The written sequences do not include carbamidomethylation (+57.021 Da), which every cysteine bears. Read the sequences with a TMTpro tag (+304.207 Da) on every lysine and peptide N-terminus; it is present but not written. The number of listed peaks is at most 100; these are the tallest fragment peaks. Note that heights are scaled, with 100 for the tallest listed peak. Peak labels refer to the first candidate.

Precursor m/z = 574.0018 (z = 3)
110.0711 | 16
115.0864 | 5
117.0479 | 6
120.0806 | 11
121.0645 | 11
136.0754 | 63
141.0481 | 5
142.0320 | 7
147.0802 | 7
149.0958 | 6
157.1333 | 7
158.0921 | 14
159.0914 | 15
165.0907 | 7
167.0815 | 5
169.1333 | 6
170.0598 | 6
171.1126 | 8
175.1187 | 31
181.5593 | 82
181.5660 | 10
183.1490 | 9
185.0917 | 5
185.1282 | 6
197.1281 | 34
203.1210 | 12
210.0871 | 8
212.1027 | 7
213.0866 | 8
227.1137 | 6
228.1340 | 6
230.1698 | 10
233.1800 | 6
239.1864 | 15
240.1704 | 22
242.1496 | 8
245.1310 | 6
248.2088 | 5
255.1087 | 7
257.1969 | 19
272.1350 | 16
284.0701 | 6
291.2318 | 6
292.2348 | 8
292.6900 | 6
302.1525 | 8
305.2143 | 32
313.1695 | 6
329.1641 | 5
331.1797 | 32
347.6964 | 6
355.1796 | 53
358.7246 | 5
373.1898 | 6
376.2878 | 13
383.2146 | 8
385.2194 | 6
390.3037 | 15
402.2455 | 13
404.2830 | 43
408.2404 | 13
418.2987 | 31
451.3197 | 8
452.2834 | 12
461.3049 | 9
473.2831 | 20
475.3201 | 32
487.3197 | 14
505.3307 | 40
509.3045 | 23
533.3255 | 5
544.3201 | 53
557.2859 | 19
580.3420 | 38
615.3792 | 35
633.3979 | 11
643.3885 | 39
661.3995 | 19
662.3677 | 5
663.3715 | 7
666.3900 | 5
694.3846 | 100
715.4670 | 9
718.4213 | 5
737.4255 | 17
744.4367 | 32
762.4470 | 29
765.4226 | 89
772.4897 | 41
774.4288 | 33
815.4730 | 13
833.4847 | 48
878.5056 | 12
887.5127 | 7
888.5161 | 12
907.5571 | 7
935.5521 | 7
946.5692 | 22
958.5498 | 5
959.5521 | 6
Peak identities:
| m/z | ion |
|---|---|
| 175.1187 | y1 +R |
| 402.2455 | y3 +IN |
| 473.2831 | y4 +A |
| 544.3201 | y5 +A |
| 643.3885 | y6 +V |
| 774.4288 | y7 +M |
| 887.5127 | y8 +L |
| 958.5498 | y9 +A |
| 418.2987 | b1 +L |
| 475.3201 | b2 +G |
| 661.3995 | b3 +W |
| 762.4470 | b4 +T |
| 833.4847 | b5 +A |
| 946.5692 | b6 +L |
| 158.0921 | y1-NH3 |
| 272.1350 | y2-NH3 |
| 385.2194 | y3-NH3 |
| 744.4367 | b4-H2O |
| 815.4730 | b5-H2O |
| 390.3037 | a1 |
| 633.3979 | a3 |
| 242.1496 | int VAA |
| 302.1525 | int MVA |
| 373.1898 | int MVAA |
| 159.0914 | immonium W |
| 305.2143 | whole tag |
| 959.5521 | y9 M+1 |
Proposed sequence: LGWTALMVAAINR
P(correct): 0.99
Mods: only the fixed ones; Molecular formula: C72[13C]7H131N19[15N]2O19S; Theoretical neutral mass: 1718.9826 Da; Mass error: +0.5 ppm; Bond coverage: 11 of 12; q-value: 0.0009; Protein match: Mitochondrial disaggregase (CLPB, Q9H078); Protein positions: 166-178; Neutral mass: 1718.984 Da; Order not shown by the fragments: I11-N12

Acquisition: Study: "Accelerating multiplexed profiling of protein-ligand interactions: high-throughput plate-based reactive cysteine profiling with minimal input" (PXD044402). This sample is of Homo sapiens origin. The study develops a plate-based, low-input, 18-plex TMT reactive cysteine profiling platform and uses it to screen electrophile libraries and covalent drugs for cysteine engagement in native human cell proteomes. Compound-treated lysates are labelled with a desthiobiotin iodoacetamide probe, multiplexed with TMT, enriched on streptavidin and analysed by LC-MS/MS. The digestion used trypsin. Measured on Orbitrap Eclipse (HCD).